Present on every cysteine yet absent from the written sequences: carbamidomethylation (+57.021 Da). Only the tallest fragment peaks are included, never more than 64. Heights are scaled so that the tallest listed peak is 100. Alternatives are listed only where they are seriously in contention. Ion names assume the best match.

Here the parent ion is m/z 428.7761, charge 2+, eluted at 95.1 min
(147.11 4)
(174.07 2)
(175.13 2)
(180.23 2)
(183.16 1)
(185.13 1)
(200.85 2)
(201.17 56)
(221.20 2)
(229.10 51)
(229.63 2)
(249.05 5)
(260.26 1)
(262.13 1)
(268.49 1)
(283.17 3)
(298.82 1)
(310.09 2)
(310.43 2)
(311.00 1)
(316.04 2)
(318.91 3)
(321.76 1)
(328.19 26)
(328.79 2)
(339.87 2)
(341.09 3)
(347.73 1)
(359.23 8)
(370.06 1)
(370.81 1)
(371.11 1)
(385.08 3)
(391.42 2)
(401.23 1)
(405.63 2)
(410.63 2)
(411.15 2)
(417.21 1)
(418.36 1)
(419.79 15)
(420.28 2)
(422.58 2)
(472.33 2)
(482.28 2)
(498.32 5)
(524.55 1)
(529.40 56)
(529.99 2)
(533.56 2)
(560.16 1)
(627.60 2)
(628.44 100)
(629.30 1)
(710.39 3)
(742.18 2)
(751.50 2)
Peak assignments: y1 = 147.11 | a2 = 201.17 | b2 = 229.10 | b3 = 328.19 | y3 = 359.23 | b4 = 385.08 | p-18^2+ = 419.79 | y4 = 472.33 | b5 = 498.32 | y5 = 529.40 | y6 = 628.44 | y6 isotope = 629.30 | b7 = 710.39
Sequences that fit:
1) DLVGLVLK: 0.99
PTMs: none
Calculated monoisotopic mass: 855.5430 Da
Mass error: -6.2 ppm
Explained intensity: 81%
Bonds covered: 5 of 7
Protein's organism: Prymnesium parvum

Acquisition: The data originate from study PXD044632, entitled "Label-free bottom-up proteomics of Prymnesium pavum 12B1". The sample derives from Prymnesium parvum. Sample details: strain: 12B1; material: lyophilized cell pellet; extract: tryptic peptides (urea/SDS lysate). Digestion of the proteins employed trypsin. Spectra were recorded on Orbitrap Fusion using CID fragmentation. Expect fragment mass errors of up to 0.5 m/z.